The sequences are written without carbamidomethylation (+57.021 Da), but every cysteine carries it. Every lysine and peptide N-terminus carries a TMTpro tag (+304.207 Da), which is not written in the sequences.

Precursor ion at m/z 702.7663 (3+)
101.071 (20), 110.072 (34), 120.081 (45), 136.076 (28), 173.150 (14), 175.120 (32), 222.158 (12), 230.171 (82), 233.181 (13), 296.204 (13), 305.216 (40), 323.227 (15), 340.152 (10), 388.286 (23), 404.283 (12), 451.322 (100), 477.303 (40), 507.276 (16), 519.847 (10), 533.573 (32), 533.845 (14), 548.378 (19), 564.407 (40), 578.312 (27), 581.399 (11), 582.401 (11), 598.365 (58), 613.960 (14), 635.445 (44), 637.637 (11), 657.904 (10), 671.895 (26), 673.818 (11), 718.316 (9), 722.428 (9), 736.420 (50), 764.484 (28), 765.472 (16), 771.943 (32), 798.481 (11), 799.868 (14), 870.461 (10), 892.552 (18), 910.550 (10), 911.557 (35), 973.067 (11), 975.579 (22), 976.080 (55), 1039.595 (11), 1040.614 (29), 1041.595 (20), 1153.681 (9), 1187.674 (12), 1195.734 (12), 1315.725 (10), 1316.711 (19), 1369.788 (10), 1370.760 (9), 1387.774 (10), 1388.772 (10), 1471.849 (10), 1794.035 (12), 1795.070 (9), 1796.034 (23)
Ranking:
* KSELEFEALK (confidence 90%)
Mods: only the fixed ones
Chemical formula: C78[13C]21H163N15[15N]6O27
Monoisotopic mass: 2105.2554 Da
Precursor error: +10.3 ppm
Matched intensity: 43%
Bond coverage: 7 of 9
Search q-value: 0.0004
Protein's organism: Mus musculus
Measured neutral mass: 2105.277 Da
Stretches of unproven order: K1-E3
Annotated peaks: 120.081 is imm. F; 305.216 is intact tag; 451.322 is y1; 477.303 is b3(2+); 533.845 is b4(2+); 564.407 is y2; 598.365 is b5(2+); 635.445 is y3; 671.895 is b6(2+); 736.420 is b7(2+); 764.484 is y4; 771.943 is b8(2+); 911.557 is y5; 1040.614 is y6; 1153.681 is y7; 1195.734 is b5; 1471.849 is b7

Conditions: Species sampled: Mus musculus. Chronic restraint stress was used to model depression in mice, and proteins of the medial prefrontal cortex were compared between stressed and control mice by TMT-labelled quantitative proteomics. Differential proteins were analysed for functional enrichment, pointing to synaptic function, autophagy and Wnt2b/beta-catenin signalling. Proteolytic enzyme: trypsin. The measurements were made on Orbitrap Fusion Lumos.